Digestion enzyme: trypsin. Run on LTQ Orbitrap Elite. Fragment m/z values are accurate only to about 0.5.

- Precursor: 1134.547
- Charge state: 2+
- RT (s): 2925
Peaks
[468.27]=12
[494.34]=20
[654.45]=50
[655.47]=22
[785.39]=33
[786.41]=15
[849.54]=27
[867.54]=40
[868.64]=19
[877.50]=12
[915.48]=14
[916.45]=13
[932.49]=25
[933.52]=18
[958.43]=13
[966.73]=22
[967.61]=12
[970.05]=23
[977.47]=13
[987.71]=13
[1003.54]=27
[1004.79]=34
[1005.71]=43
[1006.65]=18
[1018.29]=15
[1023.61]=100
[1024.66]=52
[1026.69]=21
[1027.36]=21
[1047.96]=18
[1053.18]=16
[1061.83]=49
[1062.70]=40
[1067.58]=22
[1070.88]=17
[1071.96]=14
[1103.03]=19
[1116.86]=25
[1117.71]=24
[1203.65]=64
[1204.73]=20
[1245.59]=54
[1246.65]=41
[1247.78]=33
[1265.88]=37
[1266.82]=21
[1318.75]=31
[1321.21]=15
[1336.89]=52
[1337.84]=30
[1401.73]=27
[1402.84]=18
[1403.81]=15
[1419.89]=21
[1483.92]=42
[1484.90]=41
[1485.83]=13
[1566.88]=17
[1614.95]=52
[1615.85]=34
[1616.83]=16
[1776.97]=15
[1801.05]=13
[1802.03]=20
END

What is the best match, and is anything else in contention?
- SEHNWMFAEIGVNVGHEALK - 99%

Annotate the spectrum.
  654.45 y6+
  867.54 y8+
  966.73 y9+
  1023.61 y10+
  1265.88 y12+
  1336.89 y13+
  1483.92 y14+
  1614.95 y15+
  1801.05 y16+
  1026.69 y18++
  468.27 b4+
  785.39 b6+
  932.49 b7+
  1003.54 b8+
  1245.59 b10+
  1401.73 b12+
  1061.83 b19++
  849.54 y8-H2O+
  915.48 b7-NH3+
  655.47 y6+ M+1
  786.41 b6+ M+1
  868.64 y8+ M+1
  933.52 b7+ M+1
  967.61 y9+ M+1
  1024.66 y10+ M+1
  1246.65 b10+ M+1
  1266.82 y12+ M+1
  1337.84 y13+ M+1
  1402.84 b12+ M+1
  1484.90 y14+ M+1
  1615.85 y15+ M+1

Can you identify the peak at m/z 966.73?
m/z 966.73 = y9+; the last 9 residues (VNVGHEALK), charge 1+.

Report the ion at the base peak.
m/z 1023.61 is assigned as y10+, that is, the last 10 residues (GVNVGHEALK), charge 1+.

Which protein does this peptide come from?
Uncharacterized protein (Tb09.211.2430, Q38DR3), residues 438 to 457.